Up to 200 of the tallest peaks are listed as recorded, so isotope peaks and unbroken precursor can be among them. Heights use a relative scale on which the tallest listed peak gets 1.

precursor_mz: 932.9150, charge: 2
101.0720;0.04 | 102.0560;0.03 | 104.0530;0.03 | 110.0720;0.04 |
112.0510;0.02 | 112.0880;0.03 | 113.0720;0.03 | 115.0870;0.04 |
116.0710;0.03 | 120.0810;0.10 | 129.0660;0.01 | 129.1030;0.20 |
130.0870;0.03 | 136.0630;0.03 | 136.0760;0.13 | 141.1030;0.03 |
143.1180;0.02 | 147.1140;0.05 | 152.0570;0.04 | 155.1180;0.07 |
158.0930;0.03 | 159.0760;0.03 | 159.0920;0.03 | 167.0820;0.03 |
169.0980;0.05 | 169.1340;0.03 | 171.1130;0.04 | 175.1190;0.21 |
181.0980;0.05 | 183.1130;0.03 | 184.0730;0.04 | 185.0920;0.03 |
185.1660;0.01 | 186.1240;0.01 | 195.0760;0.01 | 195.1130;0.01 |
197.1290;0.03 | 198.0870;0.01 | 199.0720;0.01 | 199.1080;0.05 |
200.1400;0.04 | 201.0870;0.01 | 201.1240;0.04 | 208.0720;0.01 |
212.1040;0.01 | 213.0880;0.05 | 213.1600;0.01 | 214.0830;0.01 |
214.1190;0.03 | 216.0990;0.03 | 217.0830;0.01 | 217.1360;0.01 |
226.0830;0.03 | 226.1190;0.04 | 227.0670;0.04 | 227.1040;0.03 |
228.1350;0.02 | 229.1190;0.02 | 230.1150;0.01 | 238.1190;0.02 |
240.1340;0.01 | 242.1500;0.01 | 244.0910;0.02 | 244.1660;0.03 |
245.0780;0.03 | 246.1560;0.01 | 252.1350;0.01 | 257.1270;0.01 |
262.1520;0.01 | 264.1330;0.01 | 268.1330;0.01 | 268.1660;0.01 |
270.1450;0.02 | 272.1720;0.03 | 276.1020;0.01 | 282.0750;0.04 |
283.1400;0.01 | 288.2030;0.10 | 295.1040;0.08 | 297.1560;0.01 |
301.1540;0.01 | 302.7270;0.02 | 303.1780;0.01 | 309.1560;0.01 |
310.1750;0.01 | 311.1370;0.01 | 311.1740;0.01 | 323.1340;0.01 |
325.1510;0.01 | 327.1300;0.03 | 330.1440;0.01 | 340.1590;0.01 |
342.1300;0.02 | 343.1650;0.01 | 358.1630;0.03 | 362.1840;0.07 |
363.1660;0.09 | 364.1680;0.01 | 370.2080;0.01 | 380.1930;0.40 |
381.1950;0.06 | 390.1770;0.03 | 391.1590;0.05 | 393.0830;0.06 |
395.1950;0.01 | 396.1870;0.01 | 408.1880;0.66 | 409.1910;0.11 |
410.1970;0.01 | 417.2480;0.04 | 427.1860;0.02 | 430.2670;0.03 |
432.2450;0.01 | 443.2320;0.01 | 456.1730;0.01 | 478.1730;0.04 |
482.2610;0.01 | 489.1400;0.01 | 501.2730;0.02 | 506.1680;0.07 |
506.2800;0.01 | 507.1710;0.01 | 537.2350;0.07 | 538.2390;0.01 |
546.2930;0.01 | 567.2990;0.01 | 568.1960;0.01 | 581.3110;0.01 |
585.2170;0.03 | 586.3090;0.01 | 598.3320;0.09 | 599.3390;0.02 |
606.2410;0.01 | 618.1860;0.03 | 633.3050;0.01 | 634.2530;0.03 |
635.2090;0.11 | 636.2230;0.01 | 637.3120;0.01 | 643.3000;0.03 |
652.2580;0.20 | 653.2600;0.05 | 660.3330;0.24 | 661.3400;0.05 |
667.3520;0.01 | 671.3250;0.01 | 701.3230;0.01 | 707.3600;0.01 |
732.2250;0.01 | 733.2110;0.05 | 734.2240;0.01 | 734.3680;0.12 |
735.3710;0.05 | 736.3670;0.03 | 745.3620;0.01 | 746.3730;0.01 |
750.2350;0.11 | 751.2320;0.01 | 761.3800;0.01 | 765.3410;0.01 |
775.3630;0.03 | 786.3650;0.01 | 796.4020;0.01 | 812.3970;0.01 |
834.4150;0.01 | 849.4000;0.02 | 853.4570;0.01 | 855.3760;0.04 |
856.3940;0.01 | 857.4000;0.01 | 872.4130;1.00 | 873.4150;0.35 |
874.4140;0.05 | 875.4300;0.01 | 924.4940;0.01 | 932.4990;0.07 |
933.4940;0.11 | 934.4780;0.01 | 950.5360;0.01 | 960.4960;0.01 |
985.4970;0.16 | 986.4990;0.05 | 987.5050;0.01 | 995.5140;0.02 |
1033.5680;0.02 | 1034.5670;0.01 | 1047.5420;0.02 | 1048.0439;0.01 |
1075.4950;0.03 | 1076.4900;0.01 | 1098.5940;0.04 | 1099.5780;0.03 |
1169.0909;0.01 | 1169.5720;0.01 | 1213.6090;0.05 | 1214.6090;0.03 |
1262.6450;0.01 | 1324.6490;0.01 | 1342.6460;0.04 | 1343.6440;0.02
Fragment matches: 175.1190 y1, 288.2030 y2, 417.2480 y3, 546.2930 y4, 660.3330 y5, 775.3630 y6, 872.4130 y7, 985.4970 y8, 1098.5940 y9, 1213.6090 y10, 1342.6460 y11, 158.0930 y1-17, 643.3000 y5-17, 855.3760 y7-17, 1324.6490 y11-18, 226.0830 b2-17, 393.0830 b3-17, 506.1680 b4-17, 635.2090 b5-17, 750.2350 b6-17, 101.0720 a1, 327.1300 internal PDN, 358.1630 internal IED, 456.1730 internal PDNE, 585.2170 internal PDNEE, 102.0560 imm. E, 112.0880 imm. R-17, 507.1710 b4-17 isotope, 661.3400 y5 isotope, 751.2320 b6-17 isotope, 873.4150 y7 isotope, 874.4140 y7 2nd isotope, 986.4990 y8 isotope, 987.5050 y8 2nd isotope, 1214.6090 y10 isotope, 1343.6440 y11 isotope
Proposed peptide: QNS[Phospho]IEDLIPDNEELR (confidence 0.90)
Calculated mass: 1863.8252 Da
Bonds covered: 11 of 14
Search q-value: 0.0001
Precursor neutral mass: 1863.815 Da

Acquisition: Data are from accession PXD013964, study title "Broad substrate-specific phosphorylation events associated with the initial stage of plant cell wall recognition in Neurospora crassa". The biological source of the sample is Neurospora crassa. Sample details: strain: FGSC 2489; genotype: wild type; medium: Vogel's salts, pre-grown on 2% sucrose; treatment: cellobiose; dose: 0.5%; time: 2 minute; extract: IMAC phosphopeptide enrichment. Digestion of the proteins employed trypsin. Instrument = Q Exactive.